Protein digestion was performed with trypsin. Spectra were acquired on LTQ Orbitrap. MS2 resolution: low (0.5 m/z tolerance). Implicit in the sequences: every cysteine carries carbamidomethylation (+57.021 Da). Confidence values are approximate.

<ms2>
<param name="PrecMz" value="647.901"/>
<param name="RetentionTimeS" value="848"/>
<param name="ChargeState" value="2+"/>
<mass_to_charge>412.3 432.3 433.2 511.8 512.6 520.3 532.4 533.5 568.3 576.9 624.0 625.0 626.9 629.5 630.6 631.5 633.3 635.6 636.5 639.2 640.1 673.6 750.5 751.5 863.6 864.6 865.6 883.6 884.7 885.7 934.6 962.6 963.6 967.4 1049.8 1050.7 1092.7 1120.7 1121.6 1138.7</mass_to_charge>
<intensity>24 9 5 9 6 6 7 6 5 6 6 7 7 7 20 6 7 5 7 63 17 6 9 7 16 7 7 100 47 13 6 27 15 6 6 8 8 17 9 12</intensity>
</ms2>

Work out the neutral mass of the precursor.
M = (m/z − 1.00728) × 2 = 1293.787 Da.

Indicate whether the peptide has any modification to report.
No, nothing to report.

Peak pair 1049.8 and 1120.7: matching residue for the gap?
gap=70.9; residue=alanine (A); residue mass=71.0

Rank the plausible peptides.
1. AALRPLQIVSAR, high

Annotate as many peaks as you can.
883.6 y8; 639.2 parent-H2O(2+); 884.7 y8 iso1; 962.6 b9; 412.3 b4; 1120.7 b11; 863.6 b8; 963.6 b9 iso1; 432.3 y4; 750.5 b7; 1121.6 b11 iso1; 1092.7 a11; 865.6 y8-H2O; 864.6 b8 iso1; 576.9 y10(2+); 1049.8 b10; 520.3 y9(2+); 934.6 a9

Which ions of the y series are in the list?
y4, y8, y9 and y10.

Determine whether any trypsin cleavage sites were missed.
None present.

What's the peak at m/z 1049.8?
You are looking at b10 at m/z 1049.8, which corresponds to the first 10 residues (AALRPLQIVS), charge 1+.